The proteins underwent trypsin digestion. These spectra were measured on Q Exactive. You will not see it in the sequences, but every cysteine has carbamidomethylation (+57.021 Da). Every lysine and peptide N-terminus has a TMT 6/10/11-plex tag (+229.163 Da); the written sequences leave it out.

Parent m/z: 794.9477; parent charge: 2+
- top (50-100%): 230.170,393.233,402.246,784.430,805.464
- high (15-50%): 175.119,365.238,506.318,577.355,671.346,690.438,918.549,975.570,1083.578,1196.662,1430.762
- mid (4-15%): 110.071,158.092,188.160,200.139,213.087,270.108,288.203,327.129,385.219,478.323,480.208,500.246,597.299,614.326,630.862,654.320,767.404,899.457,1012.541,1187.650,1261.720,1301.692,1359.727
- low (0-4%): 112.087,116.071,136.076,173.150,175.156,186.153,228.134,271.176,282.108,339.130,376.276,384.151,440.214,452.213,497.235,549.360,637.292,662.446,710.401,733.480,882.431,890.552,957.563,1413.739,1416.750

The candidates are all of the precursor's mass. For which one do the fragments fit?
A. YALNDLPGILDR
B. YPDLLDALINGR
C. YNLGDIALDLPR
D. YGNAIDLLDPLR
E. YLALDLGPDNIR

E.

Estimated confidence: 0.99
Fragment annotation: y1 175.119, y2 288.203, y3 402.246, y5 614.326, y6 671.346, y7 784.430, y8 899.457, y9 1012.541, y10 1083.578, y11 1196.662, b1 393.233, b2 506.318, b3 577.355, b4 690.438, b5 805.464, b6 918.549, b7 975.570, b9 1187.650, b10 1301.692, y1-NH3 158.092, y2-NH3 271.176, y3-NH3 385.219, y4-NH3 500.246, y5-NH3 597.299, y6-NH3 654.320, y7-NH3 767.404, y8-NH3 882.431, b7-H2O 957.563, a1 365.238, a2 478.323, a3 549.360, a4 662.446, a6 890.552, internal NI-CO 200.139, internal PD 213.087, internal NI 228.134, internal GPD 270.108, internal PDN 327.129, internal GPDN 384.151, internal PDNI 440.214, imm. R-NH3 112.087, imm. Y 136.076, tag ion 230.170